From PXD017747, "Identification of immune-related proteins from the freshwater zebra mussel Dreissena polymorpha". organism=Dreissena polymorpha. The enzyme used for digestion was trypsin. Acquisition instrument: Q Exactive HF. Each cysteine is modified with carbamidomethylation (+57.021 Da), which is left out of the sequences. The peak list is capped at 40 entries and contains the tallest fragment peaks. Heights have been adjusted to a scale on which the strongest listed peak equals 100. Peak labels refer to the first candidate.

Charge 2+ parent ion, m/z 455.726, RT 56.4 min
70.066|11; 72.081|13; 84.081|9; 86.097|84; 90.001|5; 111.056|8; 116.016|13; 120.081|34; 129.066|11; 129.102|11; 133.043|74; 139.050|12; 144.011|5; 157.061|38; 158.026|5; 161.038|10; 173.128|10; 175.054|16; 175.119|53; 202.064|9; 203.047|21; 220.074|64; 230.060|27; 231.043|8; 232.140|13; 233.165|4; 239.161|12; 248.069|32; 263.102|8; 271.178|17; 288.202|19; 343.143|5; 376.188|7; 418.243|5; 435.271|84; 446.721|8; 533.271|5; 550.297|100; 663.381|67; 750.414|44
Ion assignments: 175.119 = y1+ +R, 288.202 = y2+ +L, 435.271 = y3+ +F, 550.297 = y4+ +D, 663.381 = y5+ +I, 750.414 = y6+ +S, 248.069 = b2+ +CS, 271.178 = y2-NH3+, 418.243 = y3-NH3+, 533.271 = y4-NH3+, 230.060 = b2-H2O+, 343.143 = b3-H2O+, 133.043 = a1+, 220.074 = a2+, 446.721 = precursor-H2O++, 263.102 = int DF, 376.188 = int IDF, 86.097 = imm L/I, 120.081 = imm F
Proposed peptide: CSIDFLR
ID confidence: firm
Lower-ranked matches: none
Elemental formula: C39H63N11O12S
Calculated monoisotopic mass: 909.4378 Da
Matched intensity: 75%
Backbone bonds with an ion: 6 of 6
Taxon: Dreissena polymorpha